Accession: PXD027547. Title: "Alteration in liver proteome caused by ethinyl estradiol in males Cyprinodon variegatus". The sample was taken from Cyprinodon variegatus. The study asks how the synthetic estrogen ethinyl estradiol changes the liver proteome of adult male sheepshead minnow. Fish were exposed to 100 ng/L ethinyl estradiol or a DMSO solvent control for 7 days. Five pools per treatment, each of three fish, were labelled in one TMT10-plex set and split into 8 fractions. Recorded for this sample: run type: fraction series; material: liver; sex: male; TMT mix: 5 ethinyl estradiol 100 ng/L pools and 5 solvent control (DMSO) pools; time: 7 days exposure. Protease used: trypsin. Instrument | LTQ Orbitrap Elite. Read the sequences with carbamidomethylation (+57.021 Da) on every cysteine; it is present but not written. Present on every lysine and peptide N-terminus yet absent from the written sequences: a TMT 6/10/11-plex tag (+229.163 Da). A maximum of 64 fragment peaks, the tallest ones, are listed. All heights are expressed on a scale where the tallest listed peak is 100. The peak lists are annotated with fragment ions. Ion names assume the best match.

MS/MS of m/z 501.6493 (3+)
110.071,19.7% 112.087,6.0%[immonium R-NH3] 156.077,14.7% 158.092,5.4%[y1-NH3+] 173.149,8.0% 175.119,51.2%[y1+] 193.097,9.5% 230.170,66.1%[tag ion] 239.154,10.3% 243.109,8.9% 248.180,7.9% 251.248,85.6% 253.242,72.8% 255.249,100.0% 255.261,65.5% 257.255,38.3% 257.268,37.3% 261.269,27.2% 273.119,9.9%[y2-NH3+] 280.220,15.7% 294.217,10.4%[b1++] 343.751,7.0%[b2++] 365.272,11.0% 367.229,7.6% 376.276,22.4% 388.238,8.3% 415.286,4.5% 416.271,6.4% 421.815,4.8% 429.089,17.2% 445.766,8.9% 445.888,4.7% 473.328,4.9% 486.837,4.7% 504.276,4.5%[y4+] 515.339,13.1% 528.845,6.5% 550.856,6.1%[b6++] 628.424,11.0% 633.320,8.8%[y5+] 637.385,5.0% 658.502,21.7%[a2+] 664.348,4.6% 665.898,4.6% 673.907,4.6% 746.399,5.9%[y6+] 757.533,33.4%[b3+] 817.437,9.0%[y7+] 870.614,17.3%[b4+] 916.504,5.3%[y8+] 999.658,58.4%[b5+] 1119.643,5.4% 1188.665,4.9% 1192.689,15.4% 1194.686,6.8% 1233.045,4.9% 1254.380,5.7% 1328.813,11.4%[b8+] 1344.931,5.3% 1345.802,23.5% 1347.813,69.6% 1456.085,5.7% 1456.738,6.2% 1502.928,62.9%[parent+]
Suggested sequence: KVALETLDR
Assignment confidence: 0.99
Modified residues: only the fixed ones | Error: +1.8 ppm | Bonds covered: 7 of 8 | Source protein: Serine/threonine-protein kinase TOR (A0A3Q2G8J7) | Protein's organism: Cyprinodon variegatus | Measured neutral mass: 1501.926 Da